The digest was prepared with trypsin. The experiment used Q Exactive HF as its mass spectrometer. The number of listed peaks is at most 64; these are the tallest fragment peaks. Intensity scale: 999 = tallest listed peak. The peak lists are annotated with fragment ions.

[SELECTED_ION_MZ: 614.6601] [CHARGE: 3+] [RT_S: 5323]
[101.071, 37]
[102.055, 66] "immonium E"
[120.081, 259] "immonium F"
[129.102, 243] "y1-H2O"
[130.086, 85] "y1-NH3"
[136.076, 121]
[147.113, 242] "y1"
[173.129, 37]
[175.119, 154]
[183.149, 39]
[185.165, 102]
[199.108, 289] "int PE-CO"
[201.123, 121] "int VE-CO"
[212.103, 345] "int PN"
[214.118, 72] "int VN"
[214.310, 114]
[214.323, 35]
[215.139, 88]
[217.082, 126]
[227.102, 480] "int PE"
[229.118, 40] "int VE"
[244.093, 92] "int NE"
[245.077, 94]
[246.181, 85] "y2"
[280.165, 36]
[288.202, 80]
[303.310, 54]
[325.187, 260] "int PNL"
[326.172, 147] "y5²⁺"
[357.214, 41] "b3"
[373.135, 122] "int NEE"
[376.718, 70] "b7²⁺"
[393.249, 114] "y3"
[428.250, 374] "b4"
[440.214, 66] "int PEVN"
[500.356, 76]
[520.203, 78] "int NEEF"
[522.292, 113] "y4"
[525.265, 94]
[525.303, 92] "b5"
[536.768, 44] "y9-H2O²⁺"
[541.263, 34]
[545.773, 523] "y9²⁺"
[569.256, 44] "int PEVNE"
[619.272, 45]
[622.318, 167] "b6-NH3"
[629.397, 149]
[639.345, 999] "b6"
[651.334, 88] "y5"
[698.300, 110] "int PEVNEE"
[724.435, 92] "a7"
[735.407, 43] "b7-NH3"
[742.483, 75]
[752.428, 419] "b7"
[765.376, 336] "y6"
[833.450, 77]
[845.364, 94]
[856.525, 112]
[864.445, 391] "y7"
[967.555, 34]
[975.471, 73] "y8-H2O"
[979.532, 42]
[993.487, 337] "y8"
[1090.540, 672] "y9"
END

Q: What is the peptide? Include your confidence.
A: KVEAPNLPEVNEEFVK
Match confidence: 99%

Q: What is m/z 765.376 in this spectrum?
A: At m/z 765.376 the ion is y6, which denotes the last 6 residues (NEEFVK), charge 1+.

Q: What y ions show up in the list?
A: y1, y2, y3, y4, y5, y6, y7, y8 and y9.

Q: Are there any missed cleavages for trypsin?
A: n = 1; after K1.

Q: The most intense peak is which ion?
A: m/z 639.345, ion b6, the first 6 residues (KVEAPN), charge 1+.